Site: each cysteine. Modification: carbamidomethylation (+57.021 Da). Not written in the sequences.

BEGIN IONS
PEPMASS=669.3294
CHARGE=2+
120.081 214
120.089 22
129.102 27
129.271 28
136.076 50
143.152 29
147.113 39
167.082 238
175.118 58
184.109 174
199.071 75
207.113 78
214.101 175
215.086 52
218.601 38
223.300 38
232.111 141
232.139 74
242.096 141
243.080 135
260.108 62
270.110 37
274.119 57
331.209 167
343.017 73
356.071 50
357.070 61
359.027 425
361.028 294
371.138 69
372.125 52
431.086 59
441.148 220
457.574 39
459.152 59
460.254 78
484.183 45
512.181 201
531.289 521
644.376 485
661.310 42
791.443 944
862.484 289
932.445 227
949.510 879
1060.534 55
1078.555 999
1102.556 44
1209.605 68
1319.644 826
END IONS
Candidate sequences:
1. QMESAFIAEVGR | high
Mods: none
Theoretical neutral mass: 1336.6445 Da
Mass error: -0.2 ppm
Backbone bonds with an ion: 11 of 11
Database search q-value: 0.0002
Protein: Coenzyme Q-binding protein COQ10 homolog B, mitochondrial (LOC113505808, A0A7E5WUD1)
Position in protein: 189-200
Organism: Trichoplusia ni
Fragment assignments: y1 +R 175.12, y2 +G 232.14, y3 +V 331.21, y4 +E 460.25, y5 +A 531.29, y6 +I 644.38, y7 +F 791.44, y8 +A 862.48, y9 +S 949.51, y10 +E 1078.56, y11 +M 1209.61, b2 +QM 260.11, y10-H2O 1060.53, b2-H2O 242.10, b2-NH3 243.08, b3-H2O 371.14, b3-NH3 372.13, b4-NH3 459.15, a2 232.11, immonium F 120.08

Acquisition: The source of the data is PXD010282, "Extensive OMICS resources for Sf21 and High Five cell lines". Organisms in this study: Spodoptera frugiperda and Trichoplusia ni. Recorded for this sample: strain: High Five; material: cells; extract: tryptic peptides, high pH reversed-phase prefractionated; method: MaxQuant Andromeda peak list, HCD FTMS. The protease used was trypsin. The peak lists were processed by MaxQuant, which moves fragments of known charge to their 1+ m/z.